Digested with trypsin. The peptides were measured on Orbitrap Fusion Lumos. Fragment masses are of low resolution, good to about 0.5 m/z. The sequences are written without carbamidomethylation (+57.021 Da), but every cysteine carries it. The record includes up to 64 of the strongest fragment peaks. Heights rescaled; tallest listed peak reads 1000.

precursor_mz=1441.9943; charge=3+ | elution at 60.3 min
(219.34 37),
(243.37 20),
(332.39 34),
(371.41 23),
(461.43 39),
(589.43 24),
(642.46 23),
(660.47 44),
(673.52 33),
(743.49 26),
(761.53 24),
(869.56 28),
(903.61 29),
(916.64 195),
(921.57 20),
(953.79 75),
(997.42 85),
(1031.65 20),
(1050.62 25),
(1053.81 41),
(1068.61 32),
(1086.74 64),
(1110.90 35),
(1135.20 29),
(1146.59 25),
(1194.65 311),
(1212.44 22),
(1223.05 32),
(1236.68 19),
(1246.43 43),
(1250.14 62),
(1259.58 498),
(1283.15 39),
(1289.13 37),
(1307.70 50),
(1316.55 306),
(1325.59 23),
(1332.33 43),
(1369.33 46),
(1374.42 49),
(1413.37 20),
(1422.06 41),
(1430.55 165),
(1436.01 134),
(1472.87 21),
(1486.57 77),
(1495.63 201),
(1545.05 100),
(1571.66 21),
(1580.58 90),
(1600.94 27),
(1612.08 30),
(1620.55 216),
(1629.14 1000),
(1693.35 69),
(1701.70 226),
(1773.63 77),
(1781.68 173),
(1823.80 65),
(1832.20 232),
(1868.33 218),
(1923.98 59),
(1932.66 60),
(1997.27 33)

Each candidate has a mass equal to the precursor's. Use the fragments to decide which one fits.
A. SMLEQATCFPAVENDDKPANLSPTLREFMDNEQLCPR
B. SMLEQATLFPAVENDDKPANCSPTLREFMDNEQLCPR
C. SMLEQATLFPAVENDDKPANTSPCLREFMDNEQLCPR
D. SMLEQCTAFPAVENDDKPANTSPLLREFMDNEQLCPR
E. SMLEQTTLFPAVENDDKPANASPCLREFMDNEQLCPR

Option A, SMLEQATCFPAVENDDKPANLSPTLREFMDNEQLCPR. Matching the b and y ions to the spectrum gives 27 for A, 16 for B, 14 for C, 23 for D and 10 for E.

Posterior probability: 99%
Peak identities:
1629.14,y28²⁺
1194.65,y20²⁺
1316.55,y22²⁺
1868.33,y32²⁺
1495.63,y25²⁺
916.64,y7
1430.55,y24²⁺
1436.01,prec-H2O³⁺
1545.05,y26²⁺
1580.58,y27²⁺
997.42,y25³⁺ or y16²⁺
1693.35,y29-H2O²⁺
1823.80,y31-H2O²⁺
1932.66,y33²⁺
660.47,b6
332.39,b3
673.52,y5
1068.61,b9
743.49,b7-H2O
589.43,b5
761.53,b7
1031.65,y8
921.57,b8
1236.68,b11